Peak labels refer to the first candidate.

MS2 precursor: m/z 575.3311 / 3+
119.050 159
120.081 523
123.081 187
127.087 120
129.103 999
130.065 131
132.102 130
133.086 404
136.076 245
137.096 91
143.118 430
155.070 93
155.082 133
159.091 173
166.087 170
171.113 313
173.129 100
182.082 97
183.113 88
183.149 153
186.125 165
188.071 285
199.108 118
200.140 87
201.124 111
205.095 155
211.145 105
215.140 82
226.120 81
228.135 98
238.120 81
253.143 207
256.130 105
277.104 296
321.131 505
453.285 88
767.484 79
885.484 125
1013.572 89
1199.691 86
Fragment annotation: a2 143.118; W immonium 159.091; b2 171.113; a3 200.140; y1 205.095; internal-AGP 226.120; b3 228.135; internal-GPT-H2O 238.120; internal-GPT 256.130; y8 885.484; y9 1013.572; y11 1199.691
Sequence: VAGPTVSVKGPLGKLDW (0.90)
Mods: none; Calculated mass: 1722.9669 Da; Precursor error: +2.7 ppm; Explained intensity: 24%; Backbone bonds with an ion: 6 of 16; Specificity: one end was not made by the enzyme

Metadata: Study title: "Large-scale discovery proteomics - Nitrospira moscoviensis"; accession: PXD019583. Source organism: Nitrospira moscoviensis. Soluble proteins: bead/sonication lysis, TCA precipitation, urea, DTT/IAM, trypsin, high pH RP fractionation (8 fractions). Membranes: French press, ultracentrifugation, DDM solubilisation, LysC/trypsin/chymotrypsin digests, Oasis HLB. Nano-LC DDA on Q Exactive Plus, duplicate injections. Experimental condition: strain: M-1; genome: NZ_CP011801.1; material: cells; medium: NOB mineral salts medium with nitrite; setting: membrane bioreactor, steady state; extract: membrane protein fraction (DDM solubilised). Digestion of the proteins employed chymotrypsin.